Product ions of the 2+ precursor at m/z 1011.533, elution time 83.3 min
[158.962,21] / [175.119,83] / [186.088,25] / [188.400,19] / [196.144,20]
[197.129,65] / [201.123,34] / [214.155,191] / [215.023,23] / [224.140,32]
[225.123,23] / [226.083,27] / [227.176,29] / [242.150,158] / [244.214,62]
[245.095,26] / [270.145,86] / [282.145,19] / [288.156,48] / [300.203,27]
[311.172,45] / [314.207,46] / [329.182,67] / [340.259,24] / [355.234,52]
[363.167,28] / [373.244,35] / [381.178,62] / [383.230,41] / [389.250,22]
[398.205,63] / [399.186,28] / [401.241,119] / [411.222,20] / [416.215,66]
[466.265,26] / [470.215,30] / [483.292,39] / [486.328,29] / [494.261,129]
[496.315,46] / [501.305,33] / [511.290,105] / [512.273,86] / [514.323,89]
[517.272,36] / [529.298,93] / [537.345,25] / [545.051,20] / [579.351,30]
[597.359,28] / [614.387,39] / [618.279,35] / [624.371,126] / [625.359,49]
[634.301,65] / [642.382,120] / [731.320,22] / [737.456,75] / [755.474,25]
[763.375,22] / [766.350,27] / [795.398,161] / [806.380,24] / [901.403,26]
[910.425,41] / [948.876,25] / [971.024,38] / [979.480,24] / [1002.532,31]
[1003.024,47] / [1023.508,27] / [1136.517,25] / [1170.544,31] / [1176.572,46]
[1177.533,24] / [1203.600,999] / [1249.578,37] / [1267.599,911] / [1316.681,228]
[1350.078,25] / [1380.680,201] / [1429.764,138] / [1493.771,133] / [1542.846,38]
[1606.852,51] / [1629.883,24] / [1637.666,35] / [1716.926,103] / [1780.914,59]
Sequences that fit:
* QISSLLLPM[+15.9949]LDYNELTR [very strong]
Modifications: oxidation on M9; Chemical formula: C89H148N22O29S; Share of listed intensity explained: 78%; From protein: non-specific serine/threonine protein kinase (EHI_035500, C4LXY1); Taxon: Entamoeba histolytica; Observed mass: 2021.051 Da
Ion assignments:
- y1, 175.119
- internal-IS, 201.123
- a2, 214.155
- b2-18, 224.140
- b2-17, 225.123
- internal-LL, 227.176
- b2, 242.150
- internal-PM[+15.9949], 245.095
- internal-ISS-18, 270.145
- internal-ISS, 288.156
- b3-18, 311.172
- internal-SLL, 314.207
- b3, 329.182
- internal-LLL, 340.259
- y3, 389.250
- b4-18, 398.205
- b4-17, 399.186
- internal-ISSL, 401.241
- b4, 416.215
- a5, 501.305
- b5-18, 511.290
- b5-17, 512.273
- b5, 529.298
- a6, 614.387
- b6-18, 624.371
- b6-17, 625.359
- y10(2+), 634.301
- b6, 642.382
- b7-18, 737.456
- y6, 795.398
- y7, 910.425
- precursor-18(2+), 1002.532
- precursor-17(2+), 1003.024
- y8, 1023.508
- y9, 1170.544
- y10-64, 1203.600
- y10-18, 1249.578
- y10, 1267.599
- y11-64, 1316.681
- y11, 1380.680
- y12-64, 1429.764
- y12, 1493.771
- y13-64, 1542.846
- y13, 1606.852
- y14-64, 1629.883
- y15-64, 1716.926
- y15, 1780.914

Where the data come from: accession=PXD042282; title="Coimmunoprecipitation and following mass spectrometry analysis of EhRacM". The sample was obtained from Entamoeba histolytica HM-1:IMSS. The sample: strain: HM-1:IMSS; material: trophozoites; genotype: HA-EhRacM overexpression; treatment: DSP crosslinking; medium: BIS medium; extract: anti-HA co-immunoprecipitation eluate. Protein digestion was performed with trypsin. The instrument in this experiment was Orbitrap Fusion Lumos.